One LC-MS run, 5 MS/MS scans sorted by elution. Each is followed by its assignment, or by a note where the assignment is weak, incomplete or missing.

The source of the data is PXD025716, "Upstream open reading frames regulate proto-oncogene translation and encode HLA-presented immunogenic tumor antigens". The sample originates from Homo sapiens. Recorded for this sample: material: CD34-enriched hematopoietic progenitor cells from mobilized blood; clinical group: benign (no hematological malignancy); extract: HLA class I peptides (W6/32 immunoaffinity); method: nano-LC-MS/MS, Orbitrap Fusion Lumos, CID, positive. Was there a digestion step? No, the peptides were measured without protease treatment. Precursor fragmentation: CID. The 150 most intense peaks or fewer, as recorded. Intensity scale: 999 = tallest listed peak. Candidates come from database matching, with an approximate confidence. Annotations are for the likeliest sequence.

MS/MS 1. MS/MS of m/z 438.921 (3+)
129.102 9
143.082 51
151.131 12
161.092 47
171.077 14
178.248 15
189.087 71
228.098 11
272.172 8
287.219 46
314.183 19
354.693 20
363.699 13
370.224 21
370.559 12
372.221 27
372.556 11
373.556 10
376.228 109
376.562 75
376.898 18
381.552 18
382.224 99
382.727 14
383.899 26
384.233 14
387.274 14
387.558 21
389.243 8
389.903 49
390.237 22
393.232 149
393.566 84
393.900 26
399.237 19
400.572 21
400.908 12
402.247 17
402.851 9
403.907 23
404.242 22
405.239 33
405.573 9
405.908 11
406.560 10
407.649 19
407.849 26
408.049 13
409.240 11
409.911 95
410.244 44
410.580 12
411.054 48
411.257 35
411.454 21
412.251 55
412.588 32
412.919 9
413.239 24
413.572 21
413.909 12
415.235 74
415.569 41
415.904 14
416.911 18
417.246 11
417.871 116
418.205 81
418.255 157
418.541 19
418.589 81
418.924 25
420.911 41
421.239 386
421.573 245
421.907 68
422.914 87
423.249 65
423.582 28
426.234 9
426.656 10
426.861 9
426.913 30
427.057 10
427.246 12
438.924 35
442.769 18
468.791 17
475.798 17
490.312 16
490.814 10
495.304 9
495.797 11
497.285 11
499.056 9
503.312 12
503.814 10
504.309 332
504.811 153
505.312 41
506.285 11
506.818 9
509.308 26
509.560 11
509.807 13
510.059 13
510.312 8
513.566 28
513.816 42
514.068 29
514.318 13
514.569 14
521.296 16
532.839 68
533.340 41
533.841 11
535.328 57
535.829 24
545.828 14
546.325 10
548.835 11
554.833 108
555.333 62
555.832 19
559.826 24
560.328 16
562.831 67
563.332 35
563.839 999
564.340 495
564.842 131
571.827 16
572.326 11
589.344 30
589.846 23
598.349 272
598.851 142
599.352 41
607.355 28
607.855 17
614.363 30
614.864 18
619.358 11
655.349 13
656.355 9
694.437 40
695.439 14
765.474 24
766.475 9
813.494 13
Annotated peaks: nothing assigned
Rank 1: not identified

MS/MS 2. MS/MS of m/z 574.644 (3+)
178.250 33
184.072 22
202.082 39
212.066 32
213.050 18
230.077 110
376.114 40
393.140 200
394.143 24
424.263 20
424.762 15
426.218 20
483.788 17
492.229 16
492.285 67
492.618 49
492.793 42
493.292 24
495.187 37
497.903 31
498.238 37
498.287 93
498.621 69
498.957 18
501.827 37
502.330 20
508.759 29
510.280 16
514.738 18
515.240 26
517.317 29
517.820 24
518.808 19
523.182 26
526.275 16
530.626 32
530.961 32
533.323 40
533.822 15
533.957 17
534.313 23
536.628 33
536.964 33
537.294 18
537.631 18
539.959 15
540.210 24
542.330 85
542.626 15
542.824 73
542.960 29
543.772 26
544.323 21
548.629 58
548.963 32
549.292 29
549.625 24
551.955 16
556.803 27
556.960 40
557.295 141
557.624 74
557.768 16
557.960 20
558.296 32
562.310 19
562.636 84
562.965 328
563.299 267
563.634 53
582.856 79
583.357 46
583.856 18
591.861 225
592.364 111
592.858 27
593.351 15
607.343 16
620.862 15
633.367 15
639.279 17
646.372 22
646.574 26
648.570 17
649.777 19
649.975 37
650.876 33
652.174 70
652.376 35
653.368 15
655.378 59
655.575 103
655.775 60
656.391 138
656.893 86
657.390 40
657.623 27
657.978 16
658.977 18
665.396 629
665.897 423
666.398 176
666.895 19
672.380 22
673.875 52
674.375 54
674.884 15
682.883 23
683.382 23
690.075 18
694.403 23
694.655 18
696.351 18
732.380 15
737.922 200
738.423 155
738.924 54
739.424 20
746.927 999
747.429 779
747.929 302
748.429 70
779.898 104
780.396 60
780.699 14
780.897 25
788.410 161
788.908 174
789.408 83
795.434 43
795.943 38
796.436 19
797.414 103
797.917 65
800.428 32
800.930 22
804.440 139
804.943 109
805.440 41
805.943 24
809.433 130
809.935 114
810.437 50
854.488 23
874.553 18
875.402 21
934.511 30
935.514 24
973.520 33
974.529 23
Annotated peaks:
ion	m/z
y7++	424.263
y8++ +H	492.793
y9++ +V	542.330
y10++ +V	591.861
y11++ +F	665.396
y12++ +Y	746.927
y12+++	498.287
y13++ +D	804.440
y13+++	536.628
b2 +ND	230.077
b3 +Y	393.140
b4 +F	540.210
b5 +V	639.279
b7 +VH	875.402
b13++	788.410
y13-H2O++	795.434
b2-H2O	212.066
b2-NH3	213.050
b3-NH3	376.114
b4-NH3	523.182
b13-NH3++	779.898
a2	202.082
b3 isotope	394.143
y7++ isotope	424.762
y8++ isotope	493.292
y12+++ isotope	498.621
y12+++ 2nd isotope	498.957
y13+++ isotope	536.964
y13+++ 2nd isotope	537.294
y13+++ 3rd isotope	537.631
y10++ isotope	592.364
y11++ isotope	665.897
y11++ 2nd isotope	666.398
y11++ 3rd isotope	666.895
y12++ isotope	747.429
y12++ 2nd isotope	747.929
y12++ 3rd isotope	748.429
b13-NH3++ isotope	780.396
b13-NH3++ 2nd isotope	780.897
b13++ isotope	788.908
b13++ 2nd isotope	789.408
y13-H2O++ isotope	795.943
y13++ isotope	804.943
y13++ 2nd isotope	805.440
y13++ 3rd isotope	805.943
Rank 1: NDYFVVHMKQKGKK [98%]
Modified residues: none
Explained intensity: 55%
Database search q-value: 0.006
Organism: Homo sapiens
Stretches of unproven order: M8-K13

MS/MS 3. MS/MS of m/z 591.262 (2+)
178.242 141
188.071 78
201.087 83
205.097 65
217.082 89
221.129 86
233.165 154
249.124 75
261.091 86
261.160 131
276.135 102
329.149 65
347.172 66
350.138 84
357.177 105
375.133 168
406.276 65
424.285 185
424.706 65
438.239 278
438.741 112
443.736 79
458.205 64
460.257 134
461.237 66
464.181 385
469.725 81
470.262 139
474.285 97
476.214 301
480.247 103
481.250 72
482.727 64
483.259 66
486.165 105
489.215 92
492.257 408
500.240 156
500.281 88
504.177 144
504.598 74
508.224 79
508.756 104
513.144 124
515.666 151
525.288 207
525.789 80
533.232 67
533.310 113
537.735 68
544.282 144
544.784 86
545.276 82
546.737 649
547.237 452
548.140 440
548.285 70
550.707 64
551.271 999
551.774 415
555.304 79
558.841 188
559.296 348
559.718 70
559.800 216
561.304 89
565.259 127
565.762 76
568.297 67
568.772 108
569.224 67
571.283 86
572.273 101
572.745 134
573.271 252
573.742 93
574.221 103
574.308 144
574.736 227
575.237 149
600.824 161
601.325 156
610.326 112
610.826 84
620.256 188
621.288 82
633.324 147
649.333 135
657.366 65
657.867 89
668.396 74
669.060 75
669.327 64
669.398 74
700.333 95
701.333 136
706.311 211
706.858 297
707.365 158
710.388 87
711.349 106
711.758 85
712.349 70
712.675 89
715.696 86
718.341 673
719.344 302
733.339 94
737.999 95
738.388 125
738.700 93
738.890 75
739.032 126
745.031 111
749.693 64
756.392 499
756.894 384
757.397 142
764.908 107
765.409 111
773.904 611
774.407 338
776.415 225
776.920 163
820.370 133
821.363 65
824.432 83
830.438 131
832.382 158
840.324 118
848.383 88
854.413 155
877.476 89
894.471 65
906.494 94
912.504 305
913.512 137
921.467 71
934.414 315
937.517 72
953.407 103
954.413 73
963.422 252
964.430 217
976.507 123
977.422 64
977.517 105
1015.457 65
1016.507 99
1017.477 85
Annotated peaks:
ion	m/z
y3 +MEA	350.138
y4 +N	464.181
y6 +IE	706.311
b2 +FQ	276.135
b3 +A	347.172
b4 +E	476.214
b6 +IE	718.341
b7 +N	832.382
b8 +M	963.422
y2-H2O	201.087
b4-H2O	458.205
b5-H2O	571.283
b5-NH3	572.273
b6-H2O	700.333
b6 isotope	719.344
b8 isotope	964.430
Rank 1: FQAEIENMEA [90%]
Modified residues: none
Explained intensity: 14%
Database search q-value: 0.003
Organism: Homo sapiens
Stretches of unproven order: F1-Q2, I5-E6, E9-A10

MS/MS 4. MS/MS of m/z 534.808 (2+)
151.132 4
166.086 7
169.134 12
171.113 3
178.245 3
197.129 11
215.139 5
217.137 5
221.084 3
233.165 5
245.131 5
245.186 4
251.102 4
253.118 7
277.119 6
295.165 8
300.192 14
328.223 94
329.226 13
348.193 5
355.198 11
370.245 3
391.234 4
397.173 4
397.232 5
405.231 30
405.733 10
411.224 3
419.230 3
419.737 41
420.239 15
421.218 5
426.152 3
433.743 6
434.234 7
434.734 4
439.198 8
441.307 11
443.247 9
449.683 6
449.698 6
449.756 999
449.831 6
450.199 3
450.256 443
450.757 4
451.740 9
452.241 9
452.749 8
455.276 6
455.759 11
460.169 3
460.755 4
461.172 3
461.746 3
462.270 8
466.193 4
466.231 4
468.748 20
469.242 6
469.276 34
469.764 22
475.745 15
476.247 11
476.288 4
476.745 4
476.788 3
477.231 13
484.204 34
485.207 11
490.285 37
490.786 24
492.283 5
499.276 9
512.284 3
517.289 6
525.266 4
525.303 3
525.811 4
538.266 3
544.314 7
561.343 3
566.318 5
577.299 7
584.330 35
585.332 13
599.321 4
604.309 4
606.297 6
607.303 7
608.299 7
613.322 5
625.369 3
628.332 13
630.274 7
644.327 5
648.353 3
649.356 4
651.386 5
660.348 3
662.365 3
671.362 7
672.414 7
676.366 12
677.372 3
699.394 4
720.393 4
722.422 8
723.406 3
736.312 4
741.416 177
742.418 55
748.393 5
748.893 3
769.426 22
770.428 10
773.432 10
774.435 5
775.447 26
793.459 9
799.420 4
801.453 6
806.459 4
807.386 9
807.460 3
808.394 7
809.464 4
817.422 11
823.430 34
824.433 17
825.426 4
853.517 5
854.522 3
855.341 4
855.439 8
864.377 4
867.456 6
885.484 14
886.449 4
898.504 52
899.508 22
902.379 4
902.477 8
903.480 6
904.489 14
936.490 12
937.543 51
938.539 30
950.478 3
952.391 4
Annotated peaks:
ion	m/z
y3 +PLA	300.192
y5 +PF	544.314
y6 +K	672.414
y7 +E	801.453
y8 +P	898.504
y8++	449.756
b2 +GL	171.113
b5 +PEK	525.303
b7 +PF	769.426
b8++ +P	433.743
b9++ +L	490.285
int PEK	355.198
int PEKPF	599.321
y8++ isotope	450.256
y8++ 2nd isotope	450.757
b9++ isotope	490.786
b7 isotope	770.428
y8 isotope	899.508
Rank 1: GLPEKPFPLA [75%]; alternatively something unlisted [25%]
Probably co-isolated: ALYASRLYL (2+, m/z 535.31): y2 295.165, b3 348.193, b4 419.230, y5 651.386, b6 662.365, y6 722.422, b7 775.447, y7 885.484

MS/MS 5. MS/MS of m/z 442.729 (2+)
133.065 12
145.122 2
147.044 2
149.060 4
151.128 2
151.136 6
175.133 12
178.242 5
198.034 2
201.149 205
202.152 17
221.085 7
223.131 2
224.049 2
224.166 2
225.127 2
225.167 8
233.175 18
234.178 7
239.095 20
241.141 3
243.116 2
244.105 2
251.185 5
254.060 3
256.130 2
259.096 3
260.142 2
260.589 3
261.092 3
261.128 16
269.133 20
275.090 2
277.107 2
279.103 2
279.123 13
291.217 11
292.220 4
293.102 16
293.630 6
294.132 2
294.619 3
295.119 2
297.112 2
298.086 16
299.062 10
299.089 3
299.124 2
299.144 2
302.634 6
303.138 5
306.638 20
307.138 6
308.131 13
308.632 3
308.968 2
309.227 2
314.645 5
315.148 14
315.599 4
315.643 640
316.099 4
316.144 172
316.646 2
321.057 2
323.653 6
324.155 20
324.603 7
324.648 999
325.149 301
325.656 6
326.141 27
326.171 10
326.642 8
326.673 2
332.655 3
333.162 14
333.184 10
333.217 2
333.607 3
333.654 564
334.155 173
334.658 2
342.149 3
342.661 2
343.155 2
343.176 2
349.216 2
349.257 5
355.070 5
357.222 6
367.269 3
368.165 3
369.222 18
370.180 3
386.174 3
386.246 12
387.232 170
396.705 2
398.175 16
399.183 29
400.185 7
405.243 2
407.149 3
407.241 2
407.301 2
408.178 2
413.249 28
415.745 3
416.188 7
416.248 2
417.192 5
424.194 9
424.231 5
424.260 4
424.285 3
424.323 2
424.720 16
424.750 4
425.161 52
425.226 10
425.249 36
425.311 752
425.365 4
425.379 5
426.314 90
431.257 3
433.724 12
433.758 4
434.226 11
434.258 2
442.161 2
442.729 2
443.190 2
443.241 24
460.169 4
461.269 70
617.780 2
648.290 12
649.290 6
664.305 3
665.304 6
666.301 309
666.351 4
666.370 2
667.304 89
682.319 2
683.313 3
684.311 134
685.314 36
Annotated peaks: nothing assigned
Rank 1: none found